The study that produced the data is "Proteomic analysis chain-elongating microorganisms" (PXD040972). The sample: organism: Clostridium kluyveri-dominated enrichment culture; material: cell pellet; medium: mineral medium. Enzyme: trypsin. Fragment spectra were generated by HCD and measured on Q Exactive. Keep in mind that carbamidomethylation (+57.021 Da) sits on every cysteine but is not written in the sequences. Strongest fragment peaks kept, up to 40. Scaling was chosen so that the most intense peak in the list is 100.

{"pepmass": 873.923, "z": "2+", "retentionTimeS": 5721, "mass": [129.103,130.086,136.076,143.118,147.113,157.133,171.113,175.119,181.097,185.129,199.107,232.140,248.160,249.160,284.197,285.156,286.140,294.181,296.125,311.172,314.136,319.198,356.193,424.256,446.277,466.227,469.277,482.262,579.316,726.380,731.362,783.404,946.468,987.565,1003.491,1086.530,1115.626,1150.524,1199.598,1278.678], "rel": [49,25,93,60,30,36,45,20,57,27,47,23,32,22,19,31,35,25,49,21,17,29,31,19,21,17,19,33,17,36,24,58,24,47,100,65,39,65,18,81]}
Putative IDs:
1. GLDPTIM[+15.9949]GYGPFYATK (secure, 99%)
Formula: C81H119N17O24S | Calculated monoisotopic mass: 1745.8335 Da | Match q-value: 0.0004 | Observed mass: 1745.831 Da
Explained peaks: 1003.49 [y9+], 136.08 [Imm-Y], 1086.53 [y10-CH4SO+], 1150.52 [y10+], 143.12 [a2+], 783.40 [y7+], 181.10 [internal PT-H2O], 129.10 [y1-H2O+], 296.13 [internal DPT-H2O], 199.11 [internal PT], 171.11 [b2+], 726.38 [y6+], 286.14 [b3+], 482.26 [y4+], 248.16 [y2+], 147.11 [y1+], 319.20 [y3+], 130.09 [y1-NH3+], 946.47 [y8+], 731.36 [y13++], 466.23 [b5-H2O+], 314.14 [internal DPT], 579.32 [b6-H2O+]
Another precursor seems to contribute: AIGNIYQISNQVTLGR/2 at m/z 873.98, with 175.12 [y1+], 185.13 [b2+], 232.14 [y2+], 356.19 [b4+], 469.28 [b5+], 987.57 [y9+], 1278.68 [y11+]